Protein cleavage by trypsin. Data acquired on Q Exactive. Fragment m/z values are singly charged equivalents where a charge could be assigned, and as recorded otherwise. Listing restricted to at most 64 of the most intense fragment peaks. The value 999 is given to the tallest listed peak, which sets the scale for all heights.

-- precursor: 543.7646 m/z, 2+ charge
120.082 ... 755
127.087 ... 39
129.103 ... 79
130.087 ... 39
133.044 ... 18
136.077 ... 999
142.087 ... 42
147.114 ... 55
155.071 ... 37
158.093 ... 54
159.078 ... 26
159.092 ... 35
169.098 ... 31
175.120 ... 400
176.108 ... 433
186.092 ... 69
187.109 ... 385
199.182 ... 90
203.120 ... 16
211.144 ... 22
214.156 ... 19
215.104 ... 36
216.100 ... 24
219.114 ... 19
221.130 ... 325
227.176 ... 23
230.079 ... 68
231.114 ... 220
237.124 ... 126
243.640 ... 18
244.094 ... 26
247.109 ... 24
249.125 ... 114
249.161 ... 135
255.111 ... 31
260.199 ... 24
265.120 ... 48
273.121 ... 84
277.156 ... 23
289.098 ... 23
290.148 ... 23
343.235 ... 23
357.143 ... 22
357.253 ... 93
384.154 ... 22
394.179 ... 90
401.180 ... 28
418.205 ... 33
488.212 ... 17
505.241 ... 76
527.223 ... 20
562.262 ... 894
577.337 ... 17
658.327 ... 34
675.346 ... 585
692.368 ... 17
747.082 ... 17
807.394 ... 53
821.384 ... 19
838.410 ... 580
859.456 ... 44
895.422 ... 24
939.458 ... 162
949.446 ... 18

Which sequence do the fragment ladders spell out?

The precursor ion (m/z 543.7646, charge 2+) has a neutral mass of 1085.515 Da.

y series, read from the C-terminus, starting from water plus a proton (19.018):
y1 175.120: +156.102 = R
y2 290.148: +115.028 = D
y3 418.205: +128.057 = Q
y4 505.241: +87.036 = S
y5 562.262: +57.021 = G
y6 675.346: +113.084 = L/I
y7 838.410: +163.064 = Y
y8 939.458: +101.048 = T
Delta mass, final y ion to intact peptide (MH+): 147.06 = F

FTYLGSQDR, calculated mass 1085.514 Da, is the peptide that was matched. These steps cannot tell L from I.

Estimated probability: 99%
Assignments:
y1 +R: 175.120
y2 +D: 290.148
y3 +Q: 418.205
y4 +S: 505.241
y5 +G: 562.262
y6 +L: 675.346
y7 +Y: 838.410
y8 +T: 939.458
b2 +FT: 249.125
y1-NH3: 158.093
y2-NH3: 273.121
y3-NH3: 401.180
y4-NH3: 488.212
y6-NH3: 658.327
y7-NH3: 821.384
b2-H2O: 231.114
b3-H2O: 394.179
a2: 221.130
internal SQ: 216.100
internal TY-CO: 237.124
internal QD: 244.094
internal TY-H2O: 247.109
internal YL-CO: 249.161
internal TY: 265.120
internal YL: 277.156
imm. F: 120.082
imm. Y: 136.077